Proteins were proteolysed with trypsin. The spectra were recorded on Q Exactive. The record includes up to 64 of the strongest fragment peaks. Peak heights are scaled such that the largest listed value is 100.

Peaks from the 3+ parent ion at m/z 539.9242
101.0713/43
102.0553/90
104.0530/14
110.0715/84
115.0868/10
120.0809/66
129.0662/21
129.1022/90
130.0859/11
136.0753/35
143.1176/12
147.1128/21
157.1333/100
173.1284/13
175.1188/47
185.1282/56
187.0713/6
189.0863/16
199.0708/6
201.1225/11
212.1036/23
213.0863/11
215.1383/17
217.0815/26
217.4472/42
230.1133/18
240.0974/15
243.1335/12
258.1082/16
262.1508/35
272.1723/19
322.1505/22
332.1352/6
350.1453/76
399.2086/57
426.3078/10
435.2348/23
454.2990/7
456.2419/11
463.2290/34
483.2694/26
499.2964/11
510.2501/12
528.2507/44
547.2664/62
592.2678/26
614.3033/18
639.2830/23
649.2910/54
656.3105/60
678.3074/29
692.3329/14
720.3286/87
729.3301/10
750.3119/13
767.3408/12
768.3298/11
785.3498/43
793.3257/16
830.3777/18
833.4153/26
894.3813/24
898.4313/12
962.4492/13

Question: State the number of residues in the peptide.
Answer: Its length is 14 residues.

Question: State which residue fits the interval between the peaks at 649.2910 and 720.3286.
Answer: The interval measures 71.0376 and matches alanine (A), residue mass 71.0371.

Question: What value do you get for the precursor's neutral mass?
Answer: It comes to 1616.751 Da, via (m/z − 1.00728) × 3.

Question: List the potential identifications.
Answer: (pyro)-QTHLEGALEQEHSR
Probability correct: 99%
Alternative assignments: none found

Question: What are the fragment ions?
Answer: 175.1188 [y1+], 262.1508 [y2+], 399.2086 [y3+], 528.2507 [y4+], 656.3105 [y5+], 785.3498 [y6+], 898.4313 [y7+], 213.0863 [b2+], 350.1453 [b3+], 463.2290 [b4+], 592.2678 [b5+], 649.2910 [b6+], 720.3286 [b7+], 833.4153 [b8+], 962.4492 [b9+], 639.2830 [y5-NH3+], 767.3408 [y6-H2O+], 768.3298 [y6-NH3+], 332.1352 [b3-H2O+], 322.1505 [a3+], 435.2348 [a4+], 692.3329 [a7+], 129.0662 [internal GA], 157.1333 [internal AL-CO], 185.1282 [internal AL], 187.0713 [internal EG], 215.1383 [internal LE-CO], 230.1133 [internal EQ-CO], 240.0974 [internal EQ-H2O], 243.1335 [internal LE], 258.1082 [internal EQ], 101.0713 [immonium Q], 102.0553 [immonium E], 110.0715 [immonium H]

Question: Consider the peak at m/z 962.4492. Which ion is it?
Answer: At m/z 962.4492 the ion is b9+, which denotes the first 9 residues (QTHLEGALE), charge 1+.

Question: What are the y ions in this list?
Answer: y1, y2, y3, y4, y5, y6 and y7.

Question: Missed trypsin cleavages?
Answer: There are none.

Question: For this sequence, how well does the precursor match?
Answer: -2.2 ppm, based on a calculated m/z of 539.9254.